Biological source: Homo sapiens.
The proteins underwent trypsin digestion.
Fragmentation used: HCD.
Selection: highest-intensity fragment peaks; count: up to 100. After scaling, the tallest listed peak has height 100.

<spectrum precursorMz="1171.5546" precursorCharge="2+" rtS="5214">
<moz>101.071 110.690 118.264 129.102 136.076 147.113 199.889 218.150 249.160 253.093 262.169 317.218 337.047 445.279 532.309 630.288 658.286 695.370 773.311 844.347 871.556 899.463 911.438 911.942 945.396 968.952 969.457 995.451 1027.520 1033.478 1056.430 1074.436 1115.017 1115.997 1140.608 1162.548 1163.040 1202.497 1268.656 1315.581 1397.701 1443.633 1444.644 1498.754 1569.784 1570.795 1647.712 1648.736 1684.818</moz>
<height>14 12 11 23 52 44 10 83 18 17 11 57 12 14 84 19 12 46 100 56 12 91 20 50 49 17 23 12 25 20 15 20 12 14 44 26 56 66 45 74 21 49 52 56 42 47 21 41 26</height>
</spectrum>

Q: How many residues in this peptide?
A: 20 amino acid residues.

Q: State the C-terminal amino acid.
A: Residue: lysine (K).

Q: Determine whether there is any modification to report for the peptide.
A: Yes - deamidation on Q9.

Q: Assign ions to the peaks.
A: b_6 (773.311) | y_8 (899.463) | y_5 (532.309) | y_2 (218.150) | b_11 (1315.581) | b_10 (1202.497) | y_3 (317.218) | precursor-NH3^2+ (1163.040) | b_7 (844.347) | y_13 (1498.754) | b_12 isotope (1444.644) | immonium Y (136.076) | b_12 (1443.633) | b_8 (945.396) | y_14 isotope (1570.795) | y_6 (695.370) | y_11 (1268.656) | y_10 (1140.608) | y_1 (147.113) | y_14 (1569.784) | precursor-H2O^2+ (1162.548) | y_15 (1684.818) | y_9 (1027.520) | y_1-H2O (129.102) | y_17^2+ isotope (969.457) | y_12 (1397.701) | y_18^2+ (1033.478) | b_9 (1074.436) | y_16^2+ (911.438) | a_5 (630.288) | a_2 (249.160) | y_17^2+ (968.952) | internal DH (253.093) | b_9-H2O (1056.430) | y_4 (445.279) | immonium Q (101.071) | b_5 (658.286) | y_19^2+ (1115.017)

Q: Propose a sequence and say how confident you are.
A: IYEDHDATQ[+0.9840]QLQGFYSQVAK, probability 98%

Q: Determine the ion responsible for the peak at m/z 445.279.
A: The peak at m/z 445.279 belongs to y_4, i.e. the last 4 residues (QVAK), charge 1+.

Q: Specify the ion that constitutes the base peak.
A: Peak m/z 773.311 -> b_6: the first 6 residues (IYEDHD), charge 1+.

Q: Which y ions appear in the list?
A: y1, y2, y3, y4, y5, y6, y8, y9, y10, y11, y12, y13, y14, y15, y16, y17, y18 and y19.

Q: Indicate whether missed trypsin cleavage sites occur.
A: No missed sites.